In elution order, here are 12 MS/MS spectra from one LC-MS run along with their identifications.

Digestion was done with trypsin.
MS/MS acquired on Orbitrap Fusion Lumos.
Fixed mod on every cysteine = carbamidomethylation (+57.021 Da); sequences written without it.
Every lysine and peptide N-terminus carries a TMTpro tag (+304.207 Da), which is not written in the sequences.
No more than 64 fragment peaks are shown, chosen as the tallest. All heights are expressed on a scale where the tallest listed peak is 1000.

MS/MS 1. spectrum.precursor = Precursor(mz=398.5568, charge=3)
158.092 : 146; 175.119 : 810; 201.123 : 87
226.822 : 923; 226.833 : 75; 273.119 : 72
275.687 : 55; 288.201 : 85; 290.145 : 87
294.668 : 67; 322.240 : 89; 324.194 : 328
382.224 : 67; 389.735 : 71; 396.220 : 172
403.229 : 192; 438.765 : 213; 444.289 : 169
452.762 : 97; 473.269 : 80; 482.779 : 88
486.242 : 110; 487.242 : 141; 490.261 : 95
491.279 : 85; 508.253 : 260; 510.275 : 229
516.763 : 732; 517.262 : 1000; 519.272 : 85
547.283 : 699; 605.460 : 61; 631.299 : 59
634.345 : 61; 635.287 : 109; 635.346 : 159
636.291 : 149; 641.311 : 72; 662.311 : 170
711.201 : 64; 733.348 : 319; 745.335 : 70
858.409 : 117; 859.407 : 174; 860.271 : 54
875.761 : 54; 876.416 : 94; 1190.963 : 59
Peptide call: RADGSLDR
Confidence in the match: 99%
Molecular formula: C42[13C]7H85N15[15N]2O17; Order taken from the database: none
Fragment assignments: 158.09 [y1-17]; 175.12 [y1]; 273.12 [y2-17]; 290.15 [y2]; 324.19 [b3(2+)]; 396.22 [b5(2+)]; 403.23 [y3]; 452.76 [b6(2+)]; 490.26 [y4]; 510.28 [b7(2+)]; 547.28 [y5]; 662.31 [y6]; 733.35 [y7]

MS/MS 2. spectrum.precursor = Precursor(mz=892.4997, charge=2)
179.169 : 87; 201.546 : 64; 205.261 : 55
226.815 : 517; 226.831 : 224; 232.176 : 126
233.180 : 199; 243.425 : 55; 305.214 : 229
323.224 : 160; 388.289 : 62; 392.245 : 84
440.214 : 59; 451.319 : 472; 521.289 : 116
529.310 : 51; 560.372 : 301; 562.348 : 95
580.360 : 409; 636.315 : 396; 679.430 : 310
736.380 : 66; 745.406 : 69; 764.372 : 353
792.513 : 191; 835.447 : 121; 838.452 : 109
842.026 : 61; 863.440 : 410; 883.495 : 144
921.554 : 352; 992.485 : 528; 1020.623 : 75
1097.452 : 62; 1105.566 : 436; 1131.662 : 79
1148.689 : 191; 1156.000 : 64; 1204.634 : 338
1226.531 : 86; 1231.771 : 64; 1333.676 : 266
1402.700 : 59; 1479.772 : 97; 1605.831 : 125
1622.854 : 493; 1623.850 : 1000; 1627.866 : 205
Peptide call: SEDQVELVEK
Confidence in the match: 99%
Molecular formula: C65[13C]14H132N14[15N]4O27; Order taken from the database: none
Fragment assignments: 305.21 [tag ion]; 392.25 [b1]; 451.32 [y1]; 521.29 [b2]; 562.35 [y2-18]; 580.36 [y2]; 636.32 [b3]; 679.43 [y3]; 736.38 [a4]; 764.37 [b4]; 792.51 [y4]; 835.45 [a5]; 863.44 [b5]; 883.50 [precursor-18(2+)]; 921.55 [y5]; 992.49 [b6]; 1020.62 [y6]; 1105.57 [b7]; 1131.66 [y7-17]; 1148.69 [y7]; 1204.63 [b8]; 1333.68 [b9]

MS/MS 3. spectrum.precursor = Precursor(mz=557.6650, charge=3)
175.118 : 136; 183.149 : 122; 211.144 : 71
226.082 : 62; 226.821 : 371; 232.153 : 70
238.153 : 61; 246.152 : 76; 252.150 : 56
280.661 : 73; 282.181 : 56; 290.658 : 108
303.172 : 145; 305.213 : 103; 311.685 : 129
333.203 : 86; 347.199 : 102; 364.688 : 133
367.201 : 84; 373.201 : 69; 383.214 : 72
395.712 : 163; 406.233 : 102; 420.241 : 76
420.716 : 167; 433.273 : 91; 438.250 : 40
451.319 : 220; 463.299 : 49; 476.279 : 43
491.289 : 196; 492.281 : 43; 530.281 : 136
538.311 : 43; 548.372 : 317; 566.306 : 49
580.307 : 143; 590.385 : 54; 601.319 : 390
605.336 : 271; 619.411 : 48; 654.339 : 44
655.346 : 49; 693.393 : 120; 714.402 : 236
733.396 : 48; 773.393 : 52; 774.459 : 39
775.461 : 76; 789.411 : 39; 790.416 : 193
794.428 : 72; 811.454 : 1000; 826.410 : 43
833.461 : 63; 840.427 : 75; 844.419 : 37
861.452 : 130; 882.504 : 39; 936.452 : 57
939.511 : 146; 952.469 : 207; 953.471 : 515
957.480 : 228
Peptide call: QM(ox)IM(ox)VLAPK
Confidence in the match: 90%
Molecular formula: C62[13C]14H133N13[15N]4O19S2; Order taken from the database: V5-L6
Fragment assignments: 305.21 [tag ion]; 433.27 [b1]; 451.32 [y1]; 548.37 [y2]; 580.31 [b2]; 619.41 [y3]; 693.39 [b3]; 840.43 [b4]
Likely also present: WNQGAPLAFHAR [z=3] - 175.12 [y1]; 383.21 [y3]; 530.28 [y4]; 601.32 [y5]; 605.34 [b2]; 714.40 [y6]; 733.40 [b3]; 790.42 [b4]; 811.45 [y7]; 861.45 [b5]; 939.51 [y9]

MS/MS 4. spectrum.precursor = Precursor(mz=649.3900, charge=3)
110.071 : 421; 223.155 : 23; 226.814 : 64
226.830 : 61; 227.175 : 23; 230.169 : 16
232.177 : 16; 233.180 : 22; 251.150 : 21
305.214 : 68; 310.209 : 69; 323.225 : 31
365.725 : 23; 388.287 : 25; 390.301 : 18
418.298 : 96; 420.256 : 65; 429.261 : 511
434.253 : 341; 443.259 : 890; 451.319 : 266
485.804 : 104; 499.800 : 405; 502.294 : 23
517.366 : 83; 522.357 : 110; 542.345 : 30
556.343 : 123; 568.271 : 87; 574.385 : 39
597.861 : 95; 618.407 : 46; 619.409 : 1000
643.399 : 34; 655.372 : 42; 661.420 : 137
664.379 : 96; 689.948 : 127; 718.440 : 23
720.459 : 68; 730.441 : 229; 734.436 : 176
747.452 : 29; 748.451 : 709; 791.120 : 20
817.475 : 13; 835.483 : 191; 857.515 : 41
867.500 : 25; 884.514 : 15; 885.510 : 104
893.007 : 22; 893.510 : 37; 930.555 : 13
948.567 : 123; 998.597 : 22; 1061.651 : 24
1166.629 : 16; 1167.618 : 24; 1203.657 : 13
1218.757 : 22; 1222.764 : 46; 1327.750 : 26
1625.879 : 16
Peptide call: LVGSSHLLTDPAK
Confidence in the match: 99%
Molecular formula: C75[13C]14H150N18[15N]4O25; Order taken from the database: none
Fragment assignments: 110.07 [imm H]; 223.16 [internal-HL-28]; 227.18 [internal-LL]; 251.15 [internal-HL]; 305.21 [tag ion]; 310.21 [y3(2+)]; 390.30 [a1]; 418.30 [b1]; 434.25 [b6-18(2+)]; 443.26 [b6(2+)]; 451.32 [y1]; 499.80 [b7(2+)]; 517.37 [b2]; 522.36 [y2]; 556.34 [b8(2+)]; 574.39 [b3]; 597.86 [b9-18(2+)]; 619.41 [y3]; 655.37 [b10-18(2+)]; 661.42 [b4]; 664.38 [b10(2+)]; 720.46 [a5]; 730.44 [b5-18]; 734.44 [y4]; 748.45 [b5]; 817.48 [y5-18]; 835.48 [y5]; 857.52 [a6]; 867.50 [b6-18]; 885.51 [b6]; 930.56 [y6-18]; 948.57 [y6]; 998.60 [b7]; 1061.65 [y7]; 1327.75 [b10]

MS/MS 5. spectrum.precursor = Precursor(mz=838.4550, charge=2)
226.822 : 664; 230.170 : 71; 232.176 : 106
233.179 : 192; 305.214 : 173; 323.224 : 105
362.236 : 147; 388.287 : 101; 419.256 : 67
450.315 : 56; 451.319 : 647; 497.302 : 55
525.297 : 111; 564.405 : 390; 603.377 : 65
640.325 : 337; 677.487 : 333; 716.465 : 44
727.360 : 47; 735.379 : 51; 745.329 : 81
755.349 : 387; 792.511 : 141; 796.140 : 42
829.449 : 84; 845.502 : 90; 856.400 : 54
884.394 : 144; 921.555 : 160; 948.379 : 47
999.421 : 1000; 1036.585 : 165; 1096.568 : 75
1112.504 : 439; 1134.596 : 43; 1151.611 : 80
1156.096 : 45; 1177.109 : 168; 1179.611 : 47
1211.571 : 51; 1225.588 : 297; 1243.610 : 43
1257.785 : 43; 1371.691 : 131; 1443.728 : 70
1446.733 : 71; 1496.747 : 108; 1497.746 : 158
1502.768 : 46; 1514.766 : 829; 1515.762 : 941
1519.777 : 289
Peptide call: GYDDEDILK
Confidence in the match: 99%
Molecular formula: C62[13C]14H120N12[15N]4O25; Order taken from the database: none
Fragment assignments: 305.21 [tag ion]; 362.24 [b1]; 451.32 [y1]; 497.30 [a2]; 525.30 [b2]; 564.41 [y2]; 640.33 [b3]; 677.49 [y3]; 727.36 [a4]; 755.35 [b4]; 792.51 [y4]; 829.45 [precursor-18(2+)]; 856.40 [a5]; 884.39 [b5]; 921.56 [y5]; 999.42 [b6]; 1036.59 [y6]; 1112.50 [b7]; 1151.61 [y7]; 1225.59 [b8]

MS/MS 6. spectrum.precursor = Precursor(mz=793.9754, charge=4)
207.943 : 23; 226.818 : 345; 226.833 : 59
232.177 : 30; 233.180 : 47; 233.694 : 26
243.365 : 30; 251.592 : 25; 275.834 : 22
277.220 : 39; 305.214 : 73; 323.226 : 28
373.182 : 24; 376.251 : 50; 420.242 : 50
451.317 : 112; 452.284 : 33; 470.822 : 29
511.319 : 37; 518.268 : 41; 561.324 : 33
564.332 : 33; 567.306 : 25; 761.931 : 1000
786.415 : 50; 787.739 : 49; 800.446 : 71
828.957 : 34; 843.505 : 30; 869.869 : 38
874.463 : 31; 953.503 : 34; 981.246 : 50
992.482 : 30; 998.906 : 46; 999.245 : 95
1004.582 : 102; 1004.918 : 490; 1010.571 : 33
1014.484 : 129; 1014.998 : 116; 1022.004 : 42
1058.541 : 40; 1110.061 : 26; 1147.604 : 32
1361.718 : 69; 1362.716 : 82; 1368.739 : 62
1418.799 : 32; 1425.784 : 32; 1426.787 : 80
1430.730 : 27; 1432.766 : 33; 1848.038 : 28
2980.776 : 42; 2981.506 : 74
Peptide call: FDGTVEVKDGHLIVNGKK
Confidence in the match: 90%
Molecular formula: C119[13C]28H242N28[15N]8O39; Order taken from the database: G3-E6, V7-D9, H11-I13, V14-N15, G16-K17
Fragment assignments: 305.21 [tag ion]; 451.32 [y1]; 452.28 [b1]; 470.82 [y3(2+)]; 567.31 [b2]; 800.45 [b9(2+)]; 828.96 [b10(2+)]; 953.50 [b6]; 1010.57 [b13(2+)]

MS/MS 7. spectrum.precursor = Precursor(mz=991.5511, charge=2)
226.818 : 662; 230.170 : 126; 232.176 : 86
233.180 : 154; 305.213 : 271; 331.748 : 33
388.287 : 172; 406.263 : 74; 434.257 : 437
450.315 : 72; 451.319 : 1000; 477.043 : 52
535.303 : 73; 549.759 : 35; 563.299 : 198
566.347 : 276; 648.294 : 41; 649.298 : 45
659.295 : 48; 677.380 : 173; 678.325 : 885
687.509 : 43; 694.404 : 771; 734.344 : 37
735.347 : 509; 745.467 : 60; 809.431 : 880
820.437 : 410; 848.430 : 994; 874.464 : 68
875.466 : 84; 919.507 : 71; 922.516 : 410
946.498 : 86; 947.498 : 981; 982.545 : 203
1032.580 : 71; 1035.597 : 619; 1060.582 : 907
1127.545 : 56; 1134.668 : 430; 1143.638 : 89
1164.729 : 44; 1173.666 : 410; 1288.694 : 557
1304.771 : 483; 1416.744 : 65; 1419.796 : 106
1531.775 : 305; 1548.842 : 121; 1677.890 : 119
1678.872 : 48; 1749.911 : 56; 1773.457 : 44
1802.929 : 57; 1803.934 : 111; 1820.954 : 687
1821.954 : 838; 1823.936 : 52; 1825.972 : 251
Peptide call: EEDGIVLIDQDK
Confidence in the match: 99%
Molecular formula: C74[13C]14H146N16[15N]4O30; Order taken from the database: none
Fragment assignments: 305.21 [tag ion]; 406.26 [a1]; 434.26 [b1]; 451.32 [y1]; 535.30 [a2]; 563.30 [b2]; 566.35 [y2]; 677.38 [y3-17]; 678.33 [b3]; 694.40 [y3]; 735.35 [b4]; 809.43 [y4]; 820.44 [a5]; 848.43 [b5]; 919.51 [a6]; 922.52 [y5]; 947.50 [b6]; 982.55 [precursor-18(2+)]; 1035.60 [y6]; 1060.58 [b7]; 1134.67 [y7]; 1173.67 [b8]; 1288.69 [b9]; 1304.77 [y9]; 1416.74 [b10]; 1419.80 [y10]; 1531.78 [b11]; 1548.84 [y11]

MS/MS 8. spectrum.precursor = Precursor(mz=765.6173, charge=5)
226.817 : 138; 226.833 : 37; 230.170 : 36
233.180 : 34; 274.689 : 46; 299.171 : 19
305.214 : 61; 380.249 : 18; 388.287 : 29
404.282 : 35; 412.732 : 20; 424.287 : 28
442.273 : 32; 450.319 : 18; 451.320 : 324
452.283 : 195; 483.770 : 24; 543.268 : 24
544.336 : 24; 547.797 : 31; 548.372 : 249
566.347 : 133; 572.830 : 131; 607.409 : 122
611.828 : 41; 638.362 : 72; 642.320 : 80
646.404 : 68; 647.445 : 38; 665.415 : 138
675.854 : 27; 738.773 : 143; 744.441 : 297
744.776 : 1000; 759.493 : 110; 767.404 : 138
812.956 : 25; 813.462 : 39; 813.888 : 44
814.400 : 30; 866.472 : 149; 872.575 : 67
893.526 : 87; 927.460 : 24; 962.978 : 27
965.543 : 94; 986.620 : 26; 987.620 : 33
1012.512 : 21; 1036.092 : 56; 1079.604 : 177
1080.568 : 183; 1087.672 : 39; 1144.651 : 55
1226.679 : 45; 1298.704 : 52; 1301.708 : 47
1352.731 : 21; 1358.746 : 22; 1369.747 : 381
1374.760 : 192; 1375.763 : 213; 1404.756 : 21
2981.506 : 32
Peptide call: HIGPDAAQQQEM(ox)LNAVGAQSLNALTGQIVPK
Confidence in the match: 90%
Molecular formula: C153[13C]14H277N43[15N]4O52S; Order taken from the database: I2-D5, E11-M12, L13-N14, G17-I28
Fragment assignments: 274.69 [y2(2+)]; 305.21 [tag ion]; 412.73 [b5(2+)]; 442.27 [b1]; 451.32 [y1]; 483.77 [b7(2+)]; 547.80 [b8(2+)]; 548.37 [y2]; 611.83 [b9(2+)]; 647.45 [y3]; 675.85 [b10(2+)]; 813.89 [b12(2+)]; 927.46 [b14(2+)]; 962.98 [b15(2+)]; 1012.51 [b16(2+)]; 1301.71 [y22(2+)]

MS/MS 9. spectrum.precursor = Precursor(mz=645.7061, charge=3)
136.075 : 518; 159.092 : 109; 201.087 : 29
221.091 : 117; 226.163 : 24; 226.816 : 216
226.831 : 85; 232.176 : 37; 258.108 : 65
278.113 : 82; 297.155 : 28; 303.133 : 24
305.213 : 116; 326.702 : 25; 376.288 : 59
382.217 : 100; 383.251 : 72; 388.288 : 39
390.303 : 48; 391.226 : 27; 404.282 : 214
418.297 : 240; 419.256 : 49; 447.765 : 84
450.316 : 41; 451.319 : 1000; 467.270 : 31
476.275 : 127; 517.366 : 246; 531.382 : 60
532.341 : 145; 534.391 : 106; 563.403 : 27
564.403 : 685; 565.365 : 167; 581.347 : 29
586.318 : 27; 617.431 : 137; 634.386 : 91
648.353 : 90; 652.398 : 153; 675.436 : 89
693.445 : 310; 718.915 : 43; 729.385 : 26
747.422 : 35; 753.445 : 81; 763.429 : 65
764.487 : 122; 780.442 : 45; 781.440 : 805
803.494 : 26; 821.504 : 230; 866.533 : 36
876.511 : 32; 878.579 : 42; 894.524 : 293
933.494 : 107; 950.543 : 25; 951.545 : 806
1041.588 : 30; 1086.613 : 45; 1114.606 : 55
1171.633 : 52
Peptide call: LFSELGYGAELK
Confidence in the match: 99%
Molecular formula: C78[13C]14H145N15[15N]4O25; Order taken from the database: none
Fragment assignments: 136.08 [imm Y]; 201.09 [internal-AE]; 221.09 [internal-GY]; 226.16 [y1(2+)]; 258.11 [internal-GAE]; 278.11 [internal-GYG]; 305.21 [tag ion]; 390.30 [a1]; 418.30 [b1]; 451.32 [y1]; 564.40 [y2]; 565.37 [b2]; 634.39 [b3-18]; 652.40 [b3]; 675.44 [y3-18]; 693.45 [y3]; 753.45 [a4]; 763.43 [b4-18]; 764.49 [y4]; 781.44 [b4]; 803.49 [y5-18]; 821.50 [y5]; 866.53 [a5]; 876.51 [b5-18]; 894.52 [b5]; 951.55 [b6]; 1041.59 [y7]; 1086.61 [a7]; 1114.61 [b7]; 1171.63 [b8]

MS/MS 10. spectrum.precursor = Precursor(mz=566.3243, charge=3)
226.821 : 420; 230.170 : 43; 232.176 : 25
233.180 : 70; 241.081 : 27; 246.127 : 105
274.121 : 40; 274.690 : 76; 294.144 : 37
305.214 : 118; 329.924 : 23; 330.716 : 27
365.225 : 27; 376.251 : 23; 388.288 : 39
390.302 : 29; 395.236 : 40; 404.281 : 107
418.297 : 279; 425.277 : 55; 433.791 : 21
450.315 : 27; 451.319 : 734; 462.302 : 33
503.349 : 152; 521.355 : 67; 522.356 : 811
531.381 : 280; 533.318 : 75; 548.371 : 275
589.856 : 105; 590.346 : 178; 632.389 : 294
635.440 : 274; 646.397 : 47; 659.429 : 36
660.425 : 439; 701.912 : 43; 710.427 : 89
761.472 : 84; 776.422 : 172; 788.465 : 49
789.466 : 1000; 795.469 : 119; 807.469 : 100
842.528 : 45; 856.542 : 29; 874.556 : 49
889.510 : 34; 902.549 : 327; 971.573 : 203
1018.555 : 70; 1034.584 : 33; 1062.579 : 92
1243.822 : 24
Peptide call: LGDWLEMPK
Confidence in the match: 99%
Molecular formula: C66[13C]14H127N13[15N]4O20S; Order taken from the database: G2-D3
Fragment assignments: 274.69 [y2(2+)]; 305.21 [tag ion]; 390.30 [a1]; 418.30 [b1]; 451.32 [y1]; 548.37 [y2]; 590.35 [b3]; 776.42 [b4]; 889.51 [b5]; 1018.56 [b6]

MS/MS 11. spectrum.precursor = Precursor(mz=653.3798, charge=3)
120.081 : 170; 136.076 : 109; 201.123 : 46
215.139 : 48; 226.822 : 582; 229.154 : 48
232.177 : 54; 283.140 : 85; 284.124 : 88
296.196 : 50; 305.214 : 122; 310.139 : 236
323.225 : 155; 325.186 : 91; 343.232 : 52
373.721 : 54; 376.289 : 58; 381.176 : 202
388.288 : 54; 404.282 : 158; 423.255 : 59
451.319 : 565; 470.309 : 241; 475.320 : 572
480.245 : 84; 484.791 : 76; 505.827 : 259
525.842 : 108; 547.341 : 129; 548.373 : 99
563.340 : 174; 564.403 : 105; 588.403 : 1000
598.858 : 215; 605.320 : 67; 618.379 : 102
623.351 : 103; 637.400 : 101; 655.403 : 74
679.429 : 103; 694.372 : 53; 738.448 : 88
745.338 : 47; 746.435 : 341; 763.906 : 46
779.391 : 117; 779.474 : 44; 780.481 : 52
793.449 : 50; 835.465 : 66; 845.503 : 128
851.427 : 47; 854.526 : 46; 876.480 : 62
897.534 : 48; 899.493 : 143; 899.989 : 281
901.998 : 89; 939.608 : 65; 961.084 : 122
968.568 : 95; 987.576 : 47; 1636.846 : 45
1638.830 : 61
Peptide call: EIAQVVFETWK
Confidence in the match: 99%
Molecular formula: C80[13C]14H146N16[15N]4O24; Order taken from the database: E1-I2, V6-E8
Fragment assignments: 120.08 [imm F]; 305.21 [tag ion]; 451.32 [y1]; 547.34 [b2]; 618.38 [b3]; 637.40 [y2]; 738.45 [y3]; 746.44 [b4]; 845.50 [b5]

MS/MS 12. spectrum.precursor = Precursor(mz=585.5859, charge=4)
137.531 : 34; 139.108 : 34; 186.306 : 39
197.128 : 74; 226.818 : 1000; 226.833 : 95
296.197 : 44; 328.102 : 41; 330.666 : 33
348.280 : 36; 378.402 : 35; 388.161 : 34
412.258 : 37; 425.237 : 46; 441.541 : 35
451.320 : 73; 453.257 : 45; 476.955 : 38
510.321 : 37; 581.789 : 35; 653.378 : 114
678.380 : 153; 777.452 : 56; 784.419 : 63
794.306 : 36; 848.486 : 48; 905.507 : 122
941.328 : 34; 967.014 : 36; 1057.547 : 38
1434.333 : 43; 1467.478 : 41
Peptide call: MIEVAGIPVVELMDSK
Confidence in the match: 90%
Molecular formula: C92[13C]14H181N19[15N]4O30S2; Order taken from the database: M1-E3, I7-L12, D14-S15
Fragment assignments: 296.20 [internal-PVV]; 425.24 [internal-PVVE]; 451.32 [y1]; 653.38 [y3]; 678.38 [b3]; 777.45 [b4]; 784.42 [y4]; 848.49 [b5]; 905.51 [b6]